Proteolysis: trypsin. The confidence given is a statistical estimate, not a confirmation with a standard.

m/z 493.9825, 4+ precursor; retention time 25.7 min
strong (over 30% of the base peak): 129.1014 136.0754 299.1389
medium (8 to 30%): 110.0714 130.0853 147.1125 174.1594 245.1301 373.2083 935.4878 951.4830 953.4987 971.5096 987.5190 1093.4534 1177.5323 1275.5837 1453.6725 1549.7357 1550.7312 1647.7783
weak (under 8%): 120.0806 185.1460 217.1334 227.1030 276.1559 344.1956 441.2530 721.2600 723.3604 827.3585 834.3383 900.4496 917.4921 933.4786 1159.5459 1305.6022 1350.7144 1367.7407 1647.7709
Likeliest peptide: YYPPFVLHESHDDPEK [highly likely, 90%]
Chemical formula: C92H125N21O28
Mass error: +0.3 ppm
Bonds covered: 7 of 15
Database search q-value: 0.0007
Observed mass: 1971.901 Da
Peak annotations: imm H at 110.0714, imm F at 120.0806, y1-H2O at 129.1014, y1-NH3 at 130.0853, imm Y at 136.0754, y1 at 147.1125, internal-PF-CO at 217.1334, internal-PE at 227.1030, internal-PF at 245.1301, y2 at 276.1559, a2 at 299.1389, internal-PFV at 344.1956, y3 at 373.2083, internal-PPFV at 441.2530, y7 at 827.3585, y9 at 1093.4534, y11 at 1305.6022, y13 at 1549.7357, y13 isotope at 1550.7312